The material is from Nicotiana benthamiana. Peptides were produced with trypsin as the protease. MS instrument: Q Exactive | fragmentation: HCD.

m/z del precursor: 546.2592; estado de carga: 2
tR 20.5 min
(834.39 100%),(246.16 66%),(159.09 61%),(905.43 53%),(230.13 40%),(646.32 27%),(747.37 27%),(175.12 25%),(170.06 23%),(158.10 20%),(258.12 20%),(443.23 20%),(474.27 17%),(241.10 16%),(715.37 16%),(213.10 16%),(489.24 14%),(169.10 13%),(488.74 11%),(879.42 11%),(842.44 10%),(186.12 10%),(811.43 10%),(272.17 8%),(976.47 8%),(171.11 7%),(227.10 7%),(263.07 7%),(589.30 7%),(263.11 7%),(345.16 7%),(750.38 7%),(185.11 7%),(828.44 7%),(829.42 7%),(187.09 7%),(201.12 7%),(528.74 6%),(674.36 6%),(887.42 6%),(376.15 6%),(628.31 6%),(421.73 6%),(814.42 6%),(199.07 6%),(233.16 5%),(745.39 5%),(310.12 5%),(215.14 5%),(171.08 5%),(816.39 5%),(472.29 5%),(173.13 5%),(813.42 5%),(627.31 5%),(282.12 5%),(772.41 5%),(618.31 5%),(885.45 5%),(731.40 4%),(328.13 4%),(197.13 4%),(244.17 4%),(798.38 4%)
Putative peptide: WASTGDIDAR
Estimated confidence: confident, 99%
Formula: C46H70N14O17
Calculated mass: 1090.5043 Da
Mass error: -0.4 ppm
Intensity explained: 53%
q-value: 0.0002
Neutral mass: 1090.504 Da
Order not shown by the fragments: I7-D8
Peak identities: 175.12 (y1), 246.16 (y2), 474.27 (y4), 589.30 (y5), 646.32 (y6), 747.37 (y7), 834.39 (y8), 905.43 (y9), 258.12 (b2), 345.16 (b3), 816.39 (y8-H2O), 887.42 (y9-H2O), 230.13 (a2), 159.09 (Imm-W)